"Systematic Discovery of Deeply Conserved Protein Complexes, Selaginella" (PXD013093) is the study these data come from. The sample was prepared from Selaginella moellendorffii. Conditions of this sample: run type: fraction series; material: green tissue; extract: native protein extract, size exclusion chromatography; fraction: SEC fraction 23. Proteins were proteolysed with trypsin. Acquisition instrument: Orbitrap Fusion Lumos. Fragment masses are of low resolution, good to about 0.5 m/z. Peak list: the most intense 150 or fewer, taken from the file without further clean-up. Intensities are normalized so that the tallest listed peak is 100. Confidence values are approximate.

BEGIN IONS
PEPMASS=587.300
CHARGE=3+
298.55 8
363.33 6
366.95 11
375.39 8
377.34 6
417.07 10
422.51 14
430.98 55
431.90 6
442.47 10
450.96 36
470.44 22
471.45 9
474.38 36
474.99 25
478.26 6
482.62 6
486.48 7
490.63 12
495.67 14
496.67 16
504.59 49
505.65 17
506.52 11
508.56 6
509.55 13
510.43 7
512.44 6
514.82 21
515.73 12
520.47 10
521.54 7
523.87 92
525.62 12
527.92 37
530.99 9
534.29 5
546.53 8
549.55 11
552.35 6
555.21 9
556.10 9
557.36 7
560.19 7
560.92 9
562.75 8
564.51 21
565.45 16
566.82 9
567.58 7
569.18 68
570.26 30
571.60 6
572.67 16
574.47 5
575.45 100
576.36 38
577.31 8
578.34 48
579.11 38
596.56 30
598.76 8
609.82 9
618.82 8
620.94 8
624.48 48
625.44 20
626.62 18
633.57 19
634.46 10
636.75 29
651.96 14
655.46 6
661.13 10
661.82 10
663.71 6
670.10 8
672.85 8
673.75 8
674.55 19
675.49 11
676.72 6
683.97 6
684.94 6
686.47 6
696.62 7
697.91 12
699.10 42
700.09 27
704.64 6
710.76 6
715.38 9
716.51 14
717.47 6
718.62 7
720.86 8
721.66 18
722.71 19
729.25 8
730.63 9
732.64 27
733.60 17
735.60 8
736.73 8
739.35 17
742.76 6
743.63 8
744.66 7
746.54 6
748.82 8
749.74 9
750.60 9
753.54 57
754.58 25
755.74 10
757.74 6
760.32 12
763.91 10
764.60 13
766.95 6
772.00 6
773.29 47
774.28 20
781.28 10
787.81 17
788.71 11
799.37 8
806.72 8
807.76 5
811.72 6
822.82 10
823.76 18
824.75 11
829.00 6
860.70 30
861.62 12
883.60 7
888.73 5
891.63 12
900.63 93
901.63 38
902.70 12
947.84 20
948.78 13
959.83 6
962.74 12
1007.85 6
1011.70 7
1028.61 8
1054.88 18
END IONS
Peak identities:
y4	509.55
y5 +D	624.48
y6 +E	753.54
y7 +F	900.63
y7 2+	450.96
y8 +Q	1028.61
y9 2+ +V	564.51
y12 2+ +HVI	739.35
y13 2+ +P	787.81
b4	520.47
b5 +I	633.57
b6 +V	732.64
b6 2+	366.95
b7 +Q	860.70
b7 2+	430.98
b8 2+ +F	504.59
b9 2+ +E	569.18
y5 isotope	625.44
b5 isotope	634.46
b6 isotope	733.60
y6 isotope	754.58
b7 isotope	861.62
y7 isotope	901.63
Top hit: WPHVIVQFEDFQSK [99%]
Modified residues: none; Elemental formula: C84H118N20O22; Monoisotopic mass: 1758.8730 Da; Matched intensity: 29%; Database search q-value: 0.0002